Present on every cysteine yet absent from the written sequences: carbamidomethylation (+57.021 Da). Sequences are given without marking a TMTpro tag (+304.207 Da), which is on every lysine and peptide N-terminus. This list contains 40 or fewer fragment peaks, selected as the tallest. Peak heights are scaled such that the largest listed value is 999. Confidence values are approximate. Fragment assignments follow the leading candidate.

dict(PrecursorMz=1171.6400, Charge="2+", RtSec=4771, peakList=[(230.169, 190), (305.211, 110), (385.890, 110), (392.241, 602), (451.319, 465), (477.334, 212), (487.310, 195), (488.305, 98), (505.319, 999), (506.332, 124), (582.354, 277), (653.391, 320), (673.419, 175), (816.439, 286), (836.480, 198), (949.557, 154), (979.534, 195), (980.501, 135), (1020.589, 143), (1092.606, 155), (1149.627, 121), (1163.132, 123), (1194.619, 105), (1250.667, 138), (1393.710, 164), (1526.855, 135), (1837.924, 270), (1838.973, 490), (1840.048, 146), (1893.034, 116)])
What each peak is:
tag ion 305.211
b1 392.241
y1 451.319
a2 477.334
b2-H2O 487.310
b2 505.319
y2 582.354
y3 653.391
b4 673.419
y4 816.439
b5 836.480
b6 949.557
y5 979.534
b7 1020.589
y6 1092.606
b8 1149.627
p-NH3 2+ 1163.132
b9 1250.667
y9 1393.710
b11 1526.855
y13 1837.924
Putative peptide: SIPAYLAETLYYAMK
Est. probability: 99%
Competing matches: -
Mods: only the fixed ones; Calculated mass: 2341.2889 Da; Precursor mass error: -10.0 ppm; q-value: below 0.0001; Measured neutral mass: 2341.265 Da; Residues the ladder does not order: P3-A4

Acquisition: The study covers Homo sapiens and Bos taurus. Sample details: strain: Expi293; material: cell line tryptic peptides; treatment: Tris quench. Digestion enzyme: trypsin. Run on Orbitrap Ascend, fragmented with HCD.